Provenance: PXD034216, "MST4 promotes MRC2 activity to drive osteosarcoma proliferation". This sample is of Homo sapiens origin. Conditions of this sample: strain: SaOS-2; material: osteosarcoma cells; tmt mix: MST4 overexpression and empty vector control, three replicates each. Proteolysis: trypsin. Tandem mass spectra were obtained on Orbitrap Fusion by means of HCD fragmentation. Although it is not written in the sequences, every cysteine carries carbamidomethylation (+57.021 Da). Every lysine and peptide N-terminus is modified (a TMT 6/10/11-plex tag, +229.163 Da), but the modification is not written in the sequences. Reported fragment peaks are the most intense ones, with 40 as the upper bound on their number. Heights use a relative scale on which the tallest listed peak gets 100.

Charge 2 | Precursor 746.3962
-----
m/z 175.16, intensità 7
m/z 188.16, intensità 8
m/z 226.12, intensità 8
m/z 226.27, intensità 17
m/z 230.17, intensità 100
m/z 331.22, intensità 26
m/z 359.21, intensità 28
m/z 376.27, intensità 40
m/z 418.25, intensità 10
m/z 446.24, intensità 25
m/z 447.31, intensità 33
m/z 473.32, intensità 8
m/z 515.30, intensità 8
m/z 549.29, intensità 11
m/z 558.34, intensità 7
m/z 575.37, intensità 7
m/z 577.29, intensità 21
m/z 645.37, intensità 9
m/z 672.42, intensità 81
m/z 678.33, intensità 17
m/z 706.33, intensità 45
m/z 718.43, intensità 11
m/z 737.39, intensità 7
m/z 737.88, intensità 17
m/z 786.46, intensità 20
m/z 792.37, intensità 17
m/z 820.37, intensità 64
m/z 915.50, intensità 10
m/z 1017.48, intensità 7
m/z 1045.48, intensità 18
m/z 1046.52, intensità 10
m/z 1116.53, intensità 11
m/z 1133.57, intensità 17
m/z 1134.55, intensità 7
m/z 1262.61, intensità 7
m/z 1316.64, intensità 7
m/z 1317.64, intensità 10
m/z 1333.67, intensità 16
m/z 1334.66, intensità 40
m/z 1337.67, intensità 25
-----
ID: ESMENPQAK
Posterior probability: 99%
Also possible: none found
PTMs: only the fixed ones; Molecular formula: C57[13C]8H108N14[15N]2O21S; Monoisotopic mass: 1490.7805 Da; Error: -1.8 ppm; Intensity explained: 76%; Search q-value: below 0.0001; Source protein: Calmodulin-regulated spectrin-associated protein 2 (CAMSAP2, Q08AD1); Residues: 850-858; Taxon: Homo sapiens; Order not fixed by the main ion series: none
Assignments: 226.12 int(PQ); 230.17 tag ion; 331.22 a1; 359.21 b1; 376.27 y1; 418.25 a2; 446.24 b2; 447.31 y2; 549.29 a3; 558.34 y3-NH3; 575.37 y3; 577.29 b3; 672.42 y4; 678.33 a4; 706.33 b4; 737.39 parent-H2O 2+; 737.88 parent-NH3 2+; 786.46 y5; 792.37 a5; 820.37 b5; 915.50 y6; 1017.48 a7; 1045.48 b7; 1133.57 y8